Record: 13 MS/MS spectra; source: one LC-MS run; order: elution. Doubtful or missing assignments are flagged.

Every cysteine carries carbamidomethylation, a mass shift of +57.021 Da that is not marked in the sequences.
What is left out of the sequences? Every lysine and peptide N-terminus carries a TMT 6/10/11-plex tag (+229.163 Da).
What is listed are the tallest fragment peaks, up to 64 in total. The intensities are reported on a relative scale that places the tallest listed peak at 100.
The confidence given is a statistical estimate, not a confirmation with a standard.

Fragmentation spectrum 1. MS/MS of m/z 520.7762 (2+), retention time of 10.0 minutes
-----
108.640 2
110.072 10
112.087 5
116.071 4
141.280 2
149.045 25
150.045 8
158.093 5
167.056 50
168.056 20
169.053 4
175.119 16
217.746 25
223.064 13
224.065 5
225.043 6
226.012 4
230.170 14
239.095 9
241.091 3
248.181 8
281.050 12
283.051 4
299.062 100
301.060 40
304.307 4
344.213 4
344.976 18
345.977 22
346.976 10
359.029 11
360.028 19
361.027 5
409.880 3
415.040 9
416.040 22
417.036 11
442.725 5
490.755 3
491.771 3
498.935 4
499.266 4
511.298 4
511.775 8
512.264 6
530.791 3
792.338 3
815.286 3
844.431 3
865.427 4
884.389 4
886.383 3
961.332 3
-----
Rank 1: unknown

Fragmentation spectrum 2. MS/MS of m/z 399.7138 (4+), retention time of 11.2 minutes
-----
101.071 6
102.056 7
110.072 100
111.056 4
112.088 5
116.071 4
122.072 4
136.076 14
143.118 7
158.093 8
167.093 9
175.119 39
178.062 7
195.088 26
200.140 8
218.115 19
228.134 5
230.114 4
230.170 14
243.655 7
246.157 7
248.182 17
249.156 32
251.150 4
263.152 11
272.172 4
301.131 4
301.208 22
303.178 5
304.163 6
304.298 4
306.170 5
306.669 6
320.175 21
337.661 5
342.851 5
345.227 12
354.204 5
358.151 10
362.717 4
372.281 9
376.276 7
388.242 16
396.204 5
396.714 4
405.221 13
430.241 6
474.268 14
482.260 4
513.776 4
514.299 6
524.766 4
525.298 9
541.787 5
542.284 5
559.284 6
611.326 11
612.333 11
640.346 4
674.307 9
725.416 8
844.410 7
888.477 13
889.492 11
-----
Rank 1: unidentified

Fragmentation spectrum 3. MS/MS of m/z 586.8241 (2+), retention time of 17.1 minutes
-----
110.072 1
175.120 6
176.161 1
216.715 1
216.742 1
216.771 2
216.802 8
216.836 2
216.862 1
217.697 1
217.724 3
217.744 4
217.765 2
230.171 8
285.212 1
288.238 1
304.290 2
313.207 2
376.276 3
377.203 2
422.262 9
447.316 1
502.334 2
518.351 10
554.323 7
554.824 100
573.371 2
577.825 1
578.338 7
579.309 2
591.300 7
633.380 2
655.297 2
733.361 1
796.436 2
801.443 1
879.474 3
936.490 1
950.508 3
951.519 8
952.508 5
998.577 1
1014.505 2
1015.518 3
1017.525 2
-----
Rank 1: no peptide assigned

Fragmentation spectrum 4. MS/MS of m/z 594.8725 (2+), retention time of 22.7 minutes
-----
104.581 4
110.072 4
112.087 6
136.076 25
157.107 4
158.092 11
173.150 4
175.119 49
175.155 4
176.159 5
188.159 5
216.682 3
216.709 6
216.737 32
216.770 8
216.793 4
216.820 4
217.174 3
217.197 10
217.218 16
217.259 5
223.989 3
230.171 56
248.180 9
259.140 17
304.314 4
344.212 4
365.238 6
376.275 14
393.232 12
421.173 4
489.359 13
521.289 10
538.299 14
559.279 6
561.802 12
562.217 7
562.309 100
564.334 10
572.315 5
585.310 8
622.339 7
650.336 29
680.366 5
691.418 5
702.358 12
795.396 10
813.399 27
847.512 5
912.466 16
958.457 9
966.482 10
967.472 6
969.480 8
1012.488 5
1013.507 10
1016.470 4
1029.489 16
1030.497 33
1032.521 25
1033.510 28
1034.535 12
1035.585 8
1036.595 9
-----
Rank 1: unassigned

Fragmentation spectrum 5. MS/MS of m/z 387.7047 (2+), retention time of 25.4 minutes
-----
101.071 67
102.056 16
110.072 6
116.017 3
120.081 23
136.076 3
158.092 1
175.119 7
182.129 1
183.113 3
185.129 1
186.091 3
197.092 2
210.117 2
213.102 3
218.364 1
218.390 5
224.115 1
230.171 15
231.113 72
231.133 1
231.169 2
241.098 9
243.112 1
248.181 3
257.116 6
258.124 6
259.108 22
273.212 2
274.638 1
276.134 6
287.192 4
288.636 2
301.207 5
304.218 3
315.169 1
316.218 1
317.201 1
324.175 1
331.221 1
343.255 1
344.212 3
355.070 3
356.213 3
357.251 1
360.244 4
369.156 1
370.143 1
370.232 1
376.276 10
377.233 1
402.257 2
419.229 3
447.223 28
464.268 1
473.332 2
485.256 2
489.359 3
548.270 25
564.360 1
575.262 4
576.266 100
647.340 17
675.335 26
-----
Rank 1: no reliable match

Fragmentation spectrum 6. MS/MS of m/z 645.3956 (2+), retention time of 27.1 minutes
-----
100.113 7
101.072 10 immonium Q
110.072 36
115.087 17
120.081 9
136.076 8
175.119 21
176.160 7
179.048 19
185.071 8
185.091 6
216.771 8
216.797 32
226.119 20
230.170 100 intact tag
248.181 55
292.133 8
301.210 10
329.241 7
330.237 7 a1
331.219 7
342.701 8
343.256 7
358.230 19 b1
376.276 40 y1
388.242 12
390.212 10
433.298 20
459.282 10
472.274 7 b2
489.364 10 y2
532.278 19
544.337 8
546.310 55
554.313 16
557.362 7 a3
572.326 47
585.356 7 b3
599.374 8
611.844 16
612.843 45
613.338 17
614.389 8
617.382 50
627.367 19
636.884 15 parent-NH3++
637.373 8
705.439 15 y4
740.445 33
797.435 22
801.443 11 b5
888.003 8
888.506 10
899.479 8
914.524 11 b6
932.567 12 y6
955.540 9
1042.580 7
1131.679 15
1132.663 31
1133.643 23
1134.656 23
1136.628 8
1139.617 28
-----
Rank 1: QNISEIK, possible

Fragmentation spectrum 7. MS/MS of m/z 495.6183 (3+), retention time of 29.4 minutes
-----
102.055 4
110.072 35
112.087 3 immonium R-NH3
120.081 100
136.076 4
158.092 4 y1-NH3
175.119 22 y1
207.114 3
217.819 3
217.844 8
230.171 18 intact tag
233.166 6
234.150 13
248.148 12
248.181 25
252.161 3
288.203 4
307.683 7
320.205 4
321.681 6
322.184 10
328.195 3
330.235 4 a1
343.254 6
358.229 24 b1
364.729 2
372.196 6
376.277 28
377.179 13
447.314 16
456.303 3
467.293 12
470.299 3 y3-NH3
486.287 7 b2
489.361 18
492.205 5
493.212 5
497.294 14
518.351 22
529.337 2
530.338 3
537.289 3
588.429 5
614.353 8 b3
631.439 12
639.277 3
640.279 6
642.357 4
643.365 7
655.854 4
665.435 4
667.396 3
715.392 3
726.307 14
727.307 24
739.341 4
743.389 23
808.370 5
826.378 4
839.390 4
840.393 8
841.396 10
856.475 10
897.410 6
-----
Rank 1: QQQQQQRRR, possible
Probably mixed in: QHFISFDSDR, 3+, precursor 494.25. Ions: y3 377.179, y4 492.205, y5 639.277, b3 642.357, y6 726.307, y7 839.390

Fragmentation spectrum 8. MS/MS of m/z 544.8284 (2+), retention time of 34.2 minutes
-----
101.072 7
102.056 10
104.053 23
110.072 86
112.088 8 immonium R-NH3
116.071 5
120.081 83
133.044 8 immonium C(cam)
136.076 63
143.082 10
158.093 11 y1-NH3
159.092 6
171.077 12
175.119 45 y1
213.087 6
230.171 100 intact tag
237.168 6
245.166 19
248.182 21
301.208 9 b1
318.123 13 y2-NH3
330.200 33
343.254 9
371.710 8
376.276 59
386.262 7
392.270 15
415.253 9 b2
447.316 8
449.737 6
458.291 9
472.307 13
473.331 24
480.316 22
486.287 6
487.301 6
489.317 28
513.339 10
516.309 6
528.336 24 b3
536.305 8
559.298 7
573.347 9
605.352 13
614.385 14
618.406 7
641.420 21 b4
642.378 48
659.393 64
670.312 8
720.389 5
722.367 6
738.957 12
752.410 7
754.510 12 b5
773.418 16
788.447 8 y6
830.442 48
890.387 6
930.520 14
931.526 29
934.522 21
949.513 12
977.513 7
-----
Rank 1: ANLILCR, probable

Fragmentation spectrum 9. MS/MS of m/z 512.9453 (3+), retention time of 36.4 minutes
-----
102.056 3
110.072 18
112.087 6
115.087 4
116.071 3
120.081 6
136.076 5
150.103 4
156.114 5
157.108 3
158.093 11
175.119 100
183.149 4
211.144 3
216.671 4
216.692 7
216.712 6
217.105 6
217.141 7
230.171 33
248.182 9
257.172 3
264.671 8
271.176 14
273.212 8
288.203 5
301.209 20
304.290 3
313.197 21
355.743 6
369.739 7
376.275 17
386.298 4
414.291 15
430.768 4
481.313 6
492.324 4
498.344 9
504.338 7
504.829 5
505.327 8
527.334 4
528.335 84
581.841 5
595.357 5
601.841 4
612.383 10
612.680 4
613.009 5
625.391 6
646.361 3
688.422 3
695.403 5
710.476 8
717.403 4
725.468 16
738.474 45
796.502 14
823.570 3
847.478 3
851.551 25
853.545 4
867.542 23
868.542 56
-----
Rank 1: no reliable match

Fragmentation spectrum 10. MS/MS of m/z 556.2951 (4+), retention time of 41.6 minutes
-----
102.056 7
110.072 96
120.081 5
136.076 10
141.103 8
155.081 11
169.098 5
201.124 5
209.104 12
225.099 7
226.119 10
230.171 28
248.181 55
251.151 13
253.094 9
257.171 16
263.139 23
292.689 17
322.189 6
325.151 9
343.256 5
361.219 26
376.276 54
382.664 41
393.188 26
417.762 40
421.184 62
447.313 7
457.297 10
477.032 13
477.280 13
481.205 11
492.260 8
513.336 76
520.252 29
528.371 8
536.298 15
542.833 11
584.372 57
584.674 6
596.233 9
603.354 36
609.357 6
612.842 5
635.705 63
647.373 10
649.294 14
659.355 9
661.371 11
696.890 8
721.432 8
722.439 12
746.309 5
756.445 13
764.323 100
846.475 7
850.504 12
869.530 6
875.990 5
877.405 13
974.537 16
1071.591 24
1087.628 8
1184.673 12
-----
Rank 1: none found

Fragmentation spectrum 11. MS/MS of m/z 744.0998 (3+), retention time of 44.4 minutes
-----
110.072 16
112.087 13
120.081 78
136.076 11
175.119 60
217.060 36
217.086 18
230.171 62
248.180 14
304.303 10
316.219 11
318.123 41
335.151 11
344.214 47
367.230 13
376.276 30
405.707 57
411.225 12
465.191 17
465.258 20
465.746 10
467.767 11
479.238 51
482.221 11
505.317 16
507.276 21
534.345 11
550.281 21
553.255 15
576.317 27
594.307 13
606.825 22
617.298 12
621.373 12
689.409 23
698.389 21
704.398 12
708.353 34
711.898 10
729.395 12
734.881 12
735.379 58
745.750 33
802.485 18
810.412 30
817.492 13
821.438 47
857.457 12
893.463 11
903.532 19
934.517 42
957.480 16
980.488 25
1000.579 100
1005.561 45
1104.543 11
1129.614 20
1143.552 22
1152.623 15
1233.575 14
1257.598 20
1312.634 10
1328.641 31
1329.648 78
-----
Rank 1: no confident match
A peptide near this m/z would explain some peaks: NYSNLLAFCR, 2+, precursor 743.89. Ions: y1 175.119, y2 335.151, y3 482.221, b2 507.276, y4 553.255, b3 594.307, b4 708.353, b5 821.438, y7 893.463, b6 934.517, b7 1005.561, b8 1152.623

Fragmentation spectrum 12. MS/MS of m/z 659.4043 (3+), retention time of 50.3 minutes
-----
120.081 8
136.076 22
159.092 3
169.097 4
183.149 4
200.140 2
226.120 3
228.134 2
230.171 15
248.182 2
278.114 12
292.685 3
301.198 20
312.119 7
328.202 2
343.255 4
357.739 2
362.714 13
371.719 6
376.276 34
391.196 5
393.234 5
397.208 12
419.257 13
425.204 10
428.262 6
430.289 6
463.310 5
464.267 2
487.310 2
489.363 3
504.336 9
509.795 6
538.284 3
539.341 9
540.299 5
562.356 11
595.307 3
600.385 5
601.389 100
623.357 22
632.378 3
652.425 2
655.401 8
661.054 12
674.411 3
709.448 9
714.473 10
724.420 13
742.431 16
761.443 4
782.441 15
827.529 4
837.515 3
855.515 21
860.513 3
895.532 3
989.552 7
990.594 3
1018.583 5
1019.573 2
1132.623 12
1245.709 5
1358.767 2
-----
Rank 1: no peptide assigned

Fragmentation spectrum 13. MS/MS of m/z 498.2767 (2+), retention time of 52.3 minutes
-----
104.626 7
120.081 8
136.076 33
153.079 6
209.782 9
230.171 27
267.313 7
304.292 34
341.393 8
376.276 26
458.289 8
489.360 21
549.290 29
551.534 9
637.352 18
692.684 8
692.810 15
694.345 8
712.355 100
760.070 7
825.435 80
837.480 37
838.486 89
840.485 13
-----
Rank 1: none found

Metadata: The origin of the sample is Rattus norvegicus. Recorded for this sample: material: adenohypophysis; multiplexed conditions: negative control and GnRH (gonadorelin) treated. Enzyme: trypsin. Spectra were recorded on Q Exactive HF using HCD fragmentation.